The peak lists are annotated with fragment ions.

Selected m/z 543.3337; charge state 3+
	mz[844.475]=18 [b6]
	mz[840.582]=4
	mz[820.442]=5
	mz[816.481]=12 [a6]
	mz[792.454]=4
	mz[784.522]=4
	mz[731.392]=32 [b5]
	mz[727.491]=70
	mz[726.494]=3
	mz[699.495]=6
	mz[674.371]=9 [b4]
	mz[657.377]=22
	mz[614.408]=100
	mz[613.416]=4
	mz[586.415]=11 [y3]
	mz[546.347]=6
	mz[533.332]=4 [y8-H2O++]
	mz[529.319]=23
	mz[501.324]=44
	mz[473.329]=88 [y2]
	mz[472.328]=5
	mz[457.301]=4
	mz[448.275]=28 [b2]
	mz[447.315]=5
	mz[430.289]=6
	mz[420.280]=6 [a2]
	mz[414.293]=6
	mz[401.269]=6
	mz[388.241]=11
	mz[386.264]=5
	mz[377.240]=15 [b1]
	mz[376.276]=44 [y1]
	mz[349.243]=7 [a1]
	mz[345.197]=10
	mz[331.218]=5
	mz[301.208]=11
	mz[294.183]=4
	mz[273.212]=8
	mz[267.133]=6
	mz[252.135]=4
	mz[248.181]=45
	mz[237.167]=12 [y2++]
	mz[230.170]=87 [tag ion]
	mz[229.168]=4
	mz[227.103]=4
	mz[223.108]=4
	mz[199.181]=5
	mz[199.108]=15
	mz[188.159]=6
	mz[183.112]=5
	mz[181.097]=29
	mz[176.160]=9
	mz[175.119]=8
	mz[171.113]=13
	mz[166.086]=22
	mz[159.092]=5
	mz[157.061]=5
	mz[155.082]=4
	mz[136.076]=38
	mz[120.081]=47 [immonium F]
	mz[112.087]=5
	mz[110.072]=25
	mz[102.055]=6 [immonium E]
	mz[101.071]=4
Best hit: (tmt)-FAPEGLPTIPK(tmt) [99%]
Modifications: a TMT 6/10/11-plex tag on the N-terminus and a TMT 6/10/11-plex tag on K11
Backbone bonds with an ion: 8 of 10
Species: Canis lupus

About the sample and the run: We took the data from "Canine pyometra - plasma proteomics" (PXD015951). Sample: Canis lupus familiaris. The sample: material: blood plasma. The proteins were cleaved with trypsin. Data acquired on Q Exactive Plus.